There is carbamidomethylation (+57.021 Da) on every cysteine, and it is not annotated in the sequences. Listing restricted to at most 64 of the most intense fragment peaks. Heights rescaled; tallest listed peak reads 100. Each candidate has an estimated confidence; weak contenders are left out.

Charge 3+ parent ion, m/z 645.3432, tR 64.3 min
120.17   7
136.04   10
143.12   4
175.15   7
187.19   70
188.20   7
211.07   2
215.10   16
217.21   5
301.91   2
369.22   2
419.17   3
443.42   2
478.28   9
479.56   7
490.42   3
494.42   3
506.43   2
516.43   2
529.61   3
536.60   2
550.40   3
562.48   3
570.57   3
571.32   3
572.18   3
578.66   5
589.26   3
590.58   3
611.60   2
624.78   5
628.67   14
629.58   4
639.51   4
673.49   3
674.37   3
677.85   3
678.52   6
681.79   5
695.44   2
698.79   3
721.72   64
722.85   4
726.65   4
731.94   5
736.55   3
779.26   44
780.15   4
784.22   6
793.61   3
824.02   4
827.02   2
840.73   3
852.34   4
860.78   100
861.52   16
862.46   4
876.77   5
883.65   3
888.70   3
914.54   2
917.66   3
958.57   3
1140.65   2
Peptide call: TLYDSVVQQPIPDRFR [confident]
Mods: none
Bonds covered: 7 of 15
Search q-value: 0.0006
Stretches of unproven order: T1-L2, V7-D13, R14-F15
Peaks accounted for: 860.78 (y14^2) | 187.19 (a2) | 721.72 (y12^2) | 779.26 (y13^2) | 215.10 (b2) | 628.67 (y10^2) | 136.04 (Y immonium) | 478.28 (y3) | 175.15 (y1) | 120.17 (F immonium) | 677.85 (y11^2)

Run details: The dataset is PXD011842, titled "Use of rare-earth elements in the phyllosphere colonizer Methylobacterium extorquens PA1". Organism: Methylorubrum extorquens PA1. Sample conditions: strain: PA1; material: bacterial cells. Enzyme: trypsin. MS instrument: Orbitrap Fusion | fragmentation: HCD. Fragment tolerance: 0.5 m/z.